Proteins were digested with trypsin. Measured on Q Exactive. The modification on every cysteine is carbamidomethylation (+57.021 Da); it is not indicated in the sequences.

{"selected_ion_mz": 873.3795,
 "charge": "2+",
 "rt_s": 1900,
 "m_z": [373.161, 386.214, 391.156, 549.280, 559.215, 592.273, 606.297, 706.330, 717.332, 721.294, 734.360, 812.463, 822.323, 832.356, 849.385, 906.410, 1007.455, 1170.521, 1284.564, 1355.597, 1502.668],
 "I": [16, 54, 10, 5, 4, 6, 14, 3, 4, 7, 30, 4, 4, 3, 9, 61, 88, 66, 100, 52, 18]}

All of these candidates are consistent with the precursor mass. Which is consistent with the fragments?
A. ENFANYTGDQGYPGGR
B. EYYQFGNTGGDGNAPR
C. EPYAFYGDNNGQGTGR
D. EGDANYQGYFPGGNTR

A (ENFANYTGDQGYPGGR). Compare the matched b and y ions: 12 for A, 0 for B, 0 for C and 0 for D.

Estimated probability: 99%
Assigned peaks: y4 at 386.214, y5 +Y at 549.280, y6 +G at 606.297, y7 +Q at 734.360, y8 +D at 849.385, y9 +G at 906.410, y10 +T at 1007.455, y11 +Y at 1170.521, y12 +N at 1284.564, y13 +A at 1355.597, y14 +F at 1502.668, b3 +ENF at 391.156, y7-17 at 717.332, y8-17 at 832.356, b5-17 at 559.215, b6-18 at 721.294